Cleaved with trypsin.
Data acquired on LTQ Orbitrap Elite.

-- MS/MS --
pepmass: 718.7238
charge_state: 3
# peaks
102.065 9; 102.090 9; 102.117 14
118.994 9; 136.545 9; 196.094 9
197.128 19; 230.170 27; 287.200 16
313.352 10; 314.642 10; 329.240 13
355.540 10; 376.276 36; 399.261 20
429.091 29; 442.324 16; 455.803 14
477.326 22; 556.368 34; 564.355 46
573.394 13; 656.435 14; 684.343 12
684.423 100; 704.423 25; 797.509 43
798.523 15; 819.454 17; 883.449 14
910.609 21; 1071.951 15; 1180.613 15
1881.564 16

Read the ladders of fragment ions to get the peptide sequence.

The precursor ion at m/z 718.7238 carries charge 3+, so its neutral mass is 2153.150 Da.

y series, read from the C-terminus, starting from water plus a proton (19.018):
y1 376.276: +357.258 = K(+229.16)
y2 477.326: +101.050 = T
y3 564.355: +87.029 = S
y(n) 883.449: +319.094 = a gap, not read here
From the last y ion up to MH+: 1270.71 = a gap, not read here

We read the b series from the N-terminus, starting from a proton (1.007):
b1 329.240: +328.233 = V with the terminal +229.16
b2 442.324: +113.084 = L/I
b3 556.368: +114.044 = N
b4 684.423: +128.055 = Q
b5 797.509: +113.086 = L/I
b6 910.609: +113.100 = L/I

From b 910.609, y 883.449 and the neutral mass: 361.11 = a gap, not read here

These steps get as far as (tmt)-VLNQLL{361.11}{319.094}STK(tmt), leaving the gaps open. Leu and Ile weigh the same, so both are written L.

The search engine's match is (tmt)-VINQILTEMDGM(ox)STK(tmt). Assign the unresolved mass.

Gap 361.11 -> TEM (361.131)
Gap 319.094 -> DGM(ox) (319.084)
Peptide mass: 2153.148 Da (calculated).

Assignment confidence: 90%
Other candidates: (tmt)-VINQILTEM(ox)DGMSTK(tmt) - 5%
Identified fragments, taking the likeliest candidate: cleaved tag = 230.170, b1 = 329.240, y1 = 376.276, b2 = 442.324, y2 = 477.326, b3 = 556.368, y3 = 564.355, a4 = 656.435, b4 = 684.423, b5 = 797.509, y6 = 883.449, b6 = 910.609